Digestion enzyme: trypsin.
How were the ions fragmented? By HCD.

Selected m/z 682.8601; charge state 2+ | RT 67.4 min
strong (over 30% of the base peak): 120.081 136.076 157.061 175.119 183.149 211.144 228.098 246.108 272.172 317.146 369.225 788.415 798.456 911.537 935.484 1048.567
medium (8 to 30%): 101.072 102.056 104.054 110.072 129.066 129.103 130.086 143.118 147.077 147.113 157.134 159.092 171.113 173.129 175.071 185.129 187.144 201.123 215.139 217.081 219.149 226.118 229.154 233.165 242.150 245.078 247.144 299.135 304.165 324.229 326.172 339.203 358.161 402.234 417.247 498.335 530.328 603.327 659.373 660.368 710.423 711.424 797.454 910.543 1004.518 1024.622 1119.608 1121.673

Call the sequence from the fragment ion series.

Neutral precursor mass: 1363.706 Da, from m/z 682.8601 at charge 2+.

y series, C-terminal residue first, counted from water plus a proton (19.018):
y1 175.119: +156.101 = R
y2 304.165: +129.046 = E
y3 417.247: +113.082 = L/I
y4 530.328: +113.081 = L/I
y5 659.373: +129.045 = E
y6 788.415: +129.042 = E
y7 935.484: +147.069 = F
y8 1048.567: +113.083 = L/I
y9 1119.608: +71.041 = A
Last y ion to whole peptide (MH+): 245.10 = unidentified residues

Start at 1.007 (a proton) and follow the b series from the N-terminus:
b2 175.071: +174.064 = perhaps S + S
b3 246.108: +71.037 = A
b4 317.146: +71.038 = A

Together the steps give [174.064]AALFEELLER, with each open stretch written as its mass. Mass does not tell L from I, so L stands for either.

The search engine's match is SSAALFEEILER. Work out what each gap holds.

174.064: SS, 174.064 by calculation
The whole peptide comes to 1363.698 Da, against 1363.706 measured.

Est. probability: 99%
Fragment ions:
* 102.056 = Imm-E
* 120.081 = Imm-F
* 147.077 = a2
* 157.061 = b2-H2O
* 157.134 = int AL-CO
* 175.071 = b2
* 175.119 = y1
* 185.129 = int AL
* 228.098 = b3-H2O
* 246.108 = b3
* 299.135 = b4-H2O
* 304.165 = y2
* 317.146 = b4
* 417.247 = y3
* 530.328 = y4
* 659.373 = y5
* 788.415 = y6
* 935.484 = y7
* 1048.567 = y8
* 1119.608 = y9
Probable second peptide in the scan: AGLPLISPDLIPR (2+, m/z 681.41): b2 129.066, b3 242.150, y2 272.172, b4 339.203, y6 710.423, y7 797.454